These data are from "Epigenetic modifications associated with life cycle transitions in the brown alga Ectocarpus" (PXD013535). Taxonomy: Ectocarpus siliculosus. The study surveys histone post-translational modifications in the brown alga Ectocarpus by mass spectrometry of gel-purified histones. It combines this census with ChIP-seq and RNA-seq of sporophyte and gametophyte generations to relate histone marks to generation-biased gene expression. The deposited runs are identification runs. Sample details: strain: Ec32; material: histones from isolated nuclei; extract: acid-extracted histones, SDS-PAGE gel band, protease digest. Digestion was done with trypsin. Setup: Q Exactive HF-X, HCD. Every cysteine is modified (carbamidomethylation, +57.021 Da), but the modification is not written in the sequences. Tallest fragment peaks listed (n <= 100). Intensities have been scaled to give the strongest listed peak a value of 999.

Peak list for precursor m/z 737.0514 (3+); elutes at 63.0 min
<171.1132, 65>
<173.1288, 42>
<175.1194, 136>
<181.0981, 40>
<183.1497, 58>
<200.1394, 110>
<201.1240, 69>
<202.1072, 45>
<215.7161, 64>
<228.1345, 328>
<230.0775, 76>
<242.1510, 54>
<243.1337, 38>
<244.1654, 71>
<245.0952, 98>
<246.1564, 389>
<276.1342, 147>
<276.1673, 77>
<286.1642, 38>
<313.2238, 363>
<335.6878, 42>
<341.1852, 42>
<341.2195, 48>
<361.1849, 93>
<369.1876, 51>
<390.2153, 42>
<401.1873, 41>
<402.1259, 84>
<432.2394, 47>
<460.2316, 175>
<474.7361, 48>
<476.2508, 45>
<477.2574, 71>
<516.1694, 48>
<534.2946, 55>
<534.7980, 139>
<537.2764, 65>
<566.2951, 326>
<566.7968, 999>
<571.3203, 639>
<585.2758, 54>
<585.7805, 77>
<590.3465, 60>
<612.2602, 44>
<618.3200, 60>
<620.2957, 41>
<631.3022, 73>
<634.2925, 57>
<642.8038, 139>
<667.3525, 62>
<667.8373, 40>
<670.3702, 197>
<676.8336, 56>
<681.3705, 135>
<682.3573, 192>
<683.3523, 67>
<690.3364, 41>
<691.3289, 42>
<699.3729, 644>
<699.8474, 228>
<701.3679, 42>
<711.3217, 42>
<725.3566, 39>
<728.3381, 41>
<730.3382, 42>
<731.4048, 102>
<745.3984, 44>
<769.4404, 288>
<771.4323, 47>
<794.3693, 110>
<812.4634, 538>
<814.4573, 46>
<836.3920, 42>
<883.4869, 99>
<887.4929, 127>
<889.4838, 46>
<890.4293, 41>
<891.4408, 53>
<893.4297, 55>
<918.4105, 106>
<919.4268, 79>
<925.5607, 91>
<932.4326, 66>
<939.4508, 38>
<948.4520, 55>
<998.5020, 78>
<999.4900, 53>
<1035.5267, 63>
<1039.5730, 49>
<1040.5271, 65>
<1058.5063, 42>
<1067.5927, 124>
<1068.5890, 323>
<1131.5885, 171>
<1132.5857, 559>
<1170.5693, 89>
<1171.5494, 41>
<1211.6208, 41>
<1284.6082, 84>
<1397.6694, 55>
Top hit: M[Oxidation]GRVPLVNDGDNLIQPIDAR (99%)
Chemical formula: C93H157N29O31S
Mass error: +0.1 ppm
Bonds covered: 13 of 19
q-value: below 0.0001
Protein: NADH dehydrogenase (Ubiquinone) (NDA, D7FUY2)
Protein positions: 224-243
Organism: Ectocarpus siliculosus
Precursor neutral mass: 2208.132 Da
Order taken from the database: M1-V4, P5-L6, G10-D11, P16-I17
Ion assignments: 175.1194 [y1]; 246.1564 [y2]; 361.1849 [y3]; 181.0981 [y3++]; 571.3203 [y5]; 286.1642 [y5++]; 699.3729 [y6]; 812.4634 [y7]; 925.5607 [y8]; 1039.5730 [y9]; 1211.6208 [y11]; 460.2316 [b4]; 670.3702 [b6]; 335.6878 [b6++]; 769.4404 [b7]; 883.4869 [b8]; 998.5020 [b9]; 1170.5693 [b11]; 585.7805 [b11++]; 1284.6082 [b12]; 642.8038 [b12++]; 1397.6694 [b13]; 681.3705 [y6-H2O]; 682.3573 [y6-NH3]; 341.1852 [y6-H2O++]; 634.2925 [b12-NH3++]; 690.3364 [b13-H2O++]; 432.2394 [a4]; 402.1259 [internal NDGD]
Probably co-isolated: IGGIPM[Oxidation]GVINVETR (2+, m/z 736.40): 171.1132 [b2]; 228.1345 [b3]; 276.1673 [y2]; 341.2195 [b4]; 618.3200 [y5]; 731.4048 [y6]; 887.4929 [y8]; 1067.5927 [b11]; 1131.5885 [y10]